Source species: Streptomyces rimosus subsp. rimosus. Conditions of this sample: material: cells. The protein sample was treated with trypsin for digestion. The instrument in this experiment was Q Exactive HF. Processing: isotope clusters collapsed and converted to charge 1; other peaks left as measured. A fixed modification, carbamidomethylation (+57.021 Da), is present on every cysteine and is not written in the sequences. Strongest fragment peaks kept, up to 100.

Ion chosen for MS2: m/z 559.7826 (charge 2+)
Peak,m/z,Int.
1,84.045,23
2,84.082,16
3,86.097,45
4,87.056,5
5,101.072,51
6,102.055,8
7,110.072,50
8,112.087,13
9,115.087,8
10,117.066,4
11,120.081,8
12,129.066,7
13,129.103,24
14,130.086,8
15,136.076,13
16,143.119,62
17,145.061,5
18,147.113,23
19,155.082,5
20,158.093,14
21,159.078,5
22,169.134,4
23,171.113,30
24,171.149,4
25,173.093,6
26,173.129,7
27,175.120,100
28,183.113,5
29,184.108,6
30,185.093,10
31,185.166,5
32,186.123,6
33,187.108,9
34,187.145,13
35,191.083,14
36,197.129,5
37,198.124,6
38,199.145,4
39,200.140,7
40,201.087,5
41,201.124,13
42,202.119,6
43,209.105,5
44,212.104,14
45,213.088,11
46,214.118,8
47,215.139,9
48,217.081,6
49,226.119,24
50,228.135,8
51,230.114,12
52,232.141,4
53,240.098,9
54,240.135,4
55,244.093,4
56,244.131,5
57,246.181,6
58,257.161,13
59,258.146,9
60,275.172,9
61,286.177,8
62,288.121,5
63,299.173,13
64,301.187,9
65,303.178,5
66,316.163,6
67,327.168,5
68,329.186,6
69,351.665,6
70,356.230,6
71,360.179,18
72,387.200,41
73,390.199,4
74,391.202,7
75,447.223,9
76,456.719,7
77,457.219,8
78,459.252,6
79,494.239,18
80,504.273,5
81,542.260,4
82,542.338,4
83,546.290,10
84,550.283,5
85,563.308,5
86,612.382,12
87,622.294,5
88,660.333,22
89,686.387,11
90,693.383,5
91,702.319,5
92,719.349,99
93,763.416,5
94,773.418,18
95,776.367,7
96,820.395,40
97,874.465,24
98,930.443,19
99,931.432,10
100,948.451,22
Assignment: AVQTPQGFDR
Assignment confidence: very high, 99%
Modified residues: none
Elemental formula: C48H75N15O16
Precursor mass error: -0.9 ppm
Share of listed intensity explained: 42%
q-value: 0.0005
From protein: 2-C-methyl-D-erythritol 4-phosphate cytidylyltransferase (ispD, A0ABY3Z1L4)
Protein positions: 186-195
Precursor neutral mass: 1117.551 Da
Fragment assignments: 175.120 y1 +R, 494.239 y4 +GFD, 622.294 y5 +Q, 719.349 y6 +P, 360.179 y6^2+, 820.395 y7 +T, 948.451 y8 +Q, 171.113 b2 +AV, 299.173 b3 +Q, 158.093 y1-NH3, 702.319 y6-NH3, 351.665 y6-NH3^2+, 930.443 y8-H2O, 931.432 y8-NH3, 143.119 a2, 327.168 int. QTP, 329.186 int. VQT, 84.045 imm Q-NH3, 101.072 imm Q, 112.087 imm R-NH3, 120.081 imm F